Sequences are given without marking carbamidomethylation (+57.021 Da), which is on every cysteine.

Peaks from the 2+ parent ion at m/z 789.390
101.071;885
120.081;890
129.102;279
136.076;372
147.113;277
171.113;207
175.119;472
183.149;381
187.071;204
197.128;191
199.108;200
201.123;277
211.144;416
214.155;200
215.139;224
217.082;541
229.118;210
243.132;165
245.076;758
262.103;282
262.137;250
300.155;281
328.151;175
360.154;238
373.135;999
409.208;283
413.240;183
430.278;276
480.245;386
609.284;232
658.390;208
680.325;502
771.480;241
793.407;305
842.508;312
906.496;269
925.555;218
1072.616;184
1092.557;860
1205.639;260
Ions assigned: 101.071: Imm-Q, 120.081: Imm-F, 129.102: y1-18, 147.113: y1, 171.113: internal-IG, 187.071: internal-GE, 215.139: internal-EL-28, 217.082: a2, 243.132: internal-EL, 245.076: b2, 262.137: y2, 300.155: internal-IGE, 373.135: b3, 409.208: y3, 413.240: internal-IGEL, 480.245: y4, 609.284: y5, 680.325: y6, 793.407: y7, 906.496: y8, 1092.557: y10, 1205.639: y11
Suggested sequence: DEQIGELIAEAFDK, 99%
PTMs: none
Calculated mass: 1576.7621 Da
Intensity explained: 66%
Cleavages seen: 11 of 13
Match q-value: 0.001
Measured neutral mass: 1576.765 Da
Stretches of unproven order: D1-E2, G5-E6

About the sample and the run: Experimental condition: organism: Homo sapiens; material: dental calculus; extract: EDTA demineralization, FASP tryptic digest. The protease used was trypsin. Data were collected on Q Exactive HF.